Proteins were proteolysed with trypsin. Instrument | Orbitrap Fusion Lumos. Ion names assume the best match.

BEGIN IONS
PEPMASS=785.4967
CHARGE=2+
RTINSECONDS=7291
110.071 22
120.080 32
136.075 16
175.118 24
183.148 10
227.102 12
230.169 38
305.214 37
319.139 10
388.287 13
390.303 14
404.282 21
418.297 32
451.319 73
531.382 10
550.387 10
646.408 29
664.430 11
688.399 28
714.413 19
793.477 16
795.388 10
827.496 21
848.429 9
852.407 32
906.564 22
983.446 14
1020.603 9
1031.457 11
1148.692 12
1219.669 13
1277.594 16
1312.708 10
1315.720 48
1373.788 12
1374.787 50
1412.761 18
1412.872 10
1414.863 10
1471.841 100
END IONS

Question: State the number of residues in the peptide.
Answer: Its length is 8 residues.

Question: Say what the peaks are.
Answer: y1 +K[TMTpro] at 451.319, y2 +V at 550.387, y3 +N at 664.430, b1 +[TMTpro]-L at 418.297, b2 +L at 531.382, b3 +D at 646.408, b4 +F at 793.477, b5 +L at 906.564, b6 +N at 1020.603, a1 at 390.303, imm F at 120.080, tag ion at 305.214

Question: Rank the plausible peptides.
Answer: [TMTpro]-LLDFLNVK[TMTpro] - 0.99

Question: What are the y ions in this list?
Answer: y1, y2 and y3.

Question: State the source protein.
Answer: Divergent protein kinase domain 2A (Dipk2a, Q3USZ8), residues 82 to 89.

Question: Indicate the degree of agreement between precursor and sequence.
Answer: Theory gives m/z 785.4966; the error is then +0.1 ppm.

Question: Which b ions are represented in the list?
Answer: b1, b2, b3, b4, b5 and b6.